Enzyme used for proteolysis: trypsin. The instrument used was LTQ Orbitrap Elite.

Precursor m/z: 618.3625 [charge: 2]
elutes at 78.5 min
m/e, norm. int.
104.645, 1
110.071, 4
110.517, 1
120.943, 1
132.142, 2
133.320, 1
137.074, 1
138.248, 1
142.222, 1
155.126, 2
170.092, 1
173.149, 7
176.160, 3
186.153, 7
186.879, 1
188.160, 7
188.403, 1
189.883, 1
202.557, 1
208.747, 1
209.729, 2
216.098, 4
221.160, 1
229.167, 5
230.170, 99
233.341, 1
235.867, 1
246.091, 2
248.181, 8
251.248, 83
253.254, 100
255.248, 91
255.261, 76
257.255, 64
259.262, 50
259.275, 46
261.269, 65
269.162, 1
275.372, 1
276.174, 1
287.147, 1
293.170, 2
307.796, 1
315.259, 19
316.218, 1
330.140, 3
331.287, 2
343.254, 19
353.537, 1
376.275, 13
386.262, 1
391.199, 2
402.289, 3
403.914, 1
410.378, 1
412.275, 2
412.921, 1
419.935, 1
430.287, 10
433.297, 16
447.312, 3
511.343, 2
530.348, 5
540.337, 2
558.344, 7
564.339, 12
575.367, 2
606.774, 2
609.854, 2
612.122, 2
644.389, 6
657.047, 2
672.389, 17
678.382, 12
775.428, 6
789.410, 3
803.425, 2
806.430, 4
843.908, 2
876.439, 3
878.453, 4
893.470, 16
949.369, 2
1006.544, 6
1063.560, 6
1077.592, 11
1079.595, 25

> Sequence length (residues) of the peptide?
7 residues long.

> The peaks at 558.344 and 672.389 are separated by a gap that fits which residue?
With a residue mass of 114.043, asparagine (N) matches the gap of 114.045.

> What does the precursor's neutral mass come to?
Mass (neutral) 1234.710 Da, computed as (m/z − 1.00728) × 2.

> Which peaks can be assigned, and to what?
376.275  y1
433.297  y2
564.339  y3
678.382  y4
806.430  y5
893.470  y6
343.254  b1
430.287  b2
558.344  b3
672.389  b4
803.425  b5
789.410  y5-NH3
876.439  y6-NH3
412.275  b2-H2O
540.337  b3-H2O
315.259  a1
402.289  a2
530.348  a3
644.389  a4
775.428  a5
609.854  precursor-NH3++
230.170  cleaved tag

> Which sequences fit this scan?
[TMT6plex]-LSQNMGK[TMT6plex]
Confidence in the match: almost certain

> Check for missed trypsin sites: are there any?
No missed sites.